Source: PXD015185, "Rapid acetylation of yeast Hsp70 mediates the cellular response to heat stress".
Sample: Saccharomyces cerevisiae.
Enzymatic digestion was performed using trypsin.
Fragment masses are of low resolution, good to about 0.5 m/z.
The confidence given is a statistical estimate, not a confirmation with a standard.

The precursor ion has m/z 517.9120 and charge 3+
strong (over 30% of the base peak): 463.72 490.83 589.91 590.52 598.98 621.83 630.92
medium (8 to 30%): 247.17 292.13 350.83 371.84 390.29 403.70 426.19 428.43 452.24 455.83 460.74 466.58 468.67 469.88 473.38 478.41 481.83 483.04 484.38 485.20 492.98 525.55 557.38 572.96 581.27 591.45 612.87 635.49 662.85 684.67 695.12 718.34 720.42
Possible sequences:
1. YKEEM(+15.99)HQSLSQR | very strong, 98%
PTMs: oxidation on M5; Molecular formula: C64H102N20O23S; Monoisotopic mass: 1550.7147 Da; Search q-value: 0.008; Protein's organism: Saccharomyces cerevisiae; Observed mass: 1550.714 Da; Residues whose order the peaks leave open: E3-M5, S10-R12
Ions assigned:
- b2, 292.13
- y3, 390.29
- y7^2, 428.43
- y11^3, 463.72
- b7^2, 481.83
- b8^2, 525.55
- y5, 590.52
- y5 iso1, 591.45
- y10^2, 630.92
- y11^2, 695.12
- y6, 718.34